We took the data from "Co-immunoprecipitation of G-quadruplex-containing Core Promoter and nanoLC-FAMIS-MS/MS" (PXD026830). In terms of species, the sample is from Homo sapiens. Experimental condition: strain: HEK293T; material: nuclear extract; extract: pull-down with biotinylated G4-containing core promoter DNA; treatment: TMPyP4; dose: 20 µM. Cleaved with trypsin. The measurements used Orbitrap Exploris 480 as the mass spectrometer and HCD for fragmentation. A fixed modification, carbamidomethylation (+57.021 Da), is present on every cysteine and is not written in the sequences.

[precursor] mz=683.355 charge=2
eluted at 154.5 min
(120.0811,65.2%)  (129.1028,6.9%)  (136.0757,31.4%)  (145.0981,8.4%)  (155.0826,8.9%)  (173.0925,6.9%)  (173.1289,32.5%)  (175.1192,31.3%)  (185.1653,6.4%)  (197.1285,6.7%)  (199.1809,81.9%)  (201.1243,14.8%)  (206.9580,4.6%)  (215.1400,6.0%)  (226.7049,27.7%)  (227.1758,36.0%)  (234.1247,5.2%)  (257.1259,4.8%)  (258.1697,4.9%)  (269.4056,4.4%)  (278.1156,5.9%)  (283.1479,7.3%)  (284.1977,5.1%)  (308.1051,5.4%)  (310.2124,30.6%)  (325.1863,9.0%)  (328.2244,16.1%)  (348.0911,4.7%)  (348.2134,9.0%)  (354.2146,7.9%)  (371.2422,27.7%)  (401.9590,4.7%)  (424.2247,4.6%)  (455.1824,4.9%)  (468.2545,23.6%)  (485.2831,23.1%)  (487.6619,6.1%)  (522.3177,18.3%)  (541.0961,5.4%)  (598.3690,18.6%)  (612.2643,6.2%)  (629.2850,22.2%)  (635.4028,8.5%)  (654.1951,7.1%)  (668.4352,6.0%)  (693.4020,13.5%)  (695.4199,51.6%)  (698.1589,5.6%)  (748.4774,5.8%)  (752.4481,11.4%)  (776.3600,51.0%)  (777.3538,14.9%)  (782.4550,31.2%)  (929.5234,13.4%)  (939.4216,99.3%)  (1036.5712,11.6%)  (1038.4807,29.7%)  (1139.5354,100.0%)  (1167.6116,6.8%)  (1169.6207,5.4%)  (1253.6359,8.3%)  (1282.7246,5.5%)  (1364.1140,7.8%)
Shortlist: {"LITVYFCFFR": "confident"}
Mods: only the fixed ones
Elemental formula: C68H96N14O14S
Intensity explained: 58%
Protein: CCAAT/enhancer-binding protein zeta (CEBPZ, Q03701)
Position in protein: 461-470
Species: Homo sapiens
Precursor neutral mass: 1364.695 Da
Order not fixed by the main ion series: C7-F9
Peak annotations: imm. F 120.0811; imm. Y 136.0757; internal-TV-CO 173.1289; y1 175.1192; internal-IT-H2O 197.1285; a2 199.1809; internal-TV 201.1243; internal-IT 215.1400; b2 227.1758; internal-FC 308.1051; b3-H2O 310.2124; b3 328.2244; y4-NH3 612.2643; y4 629.2850; y5 776.3600; y6 939.4216; y7 1038.4807; y8 1139.5354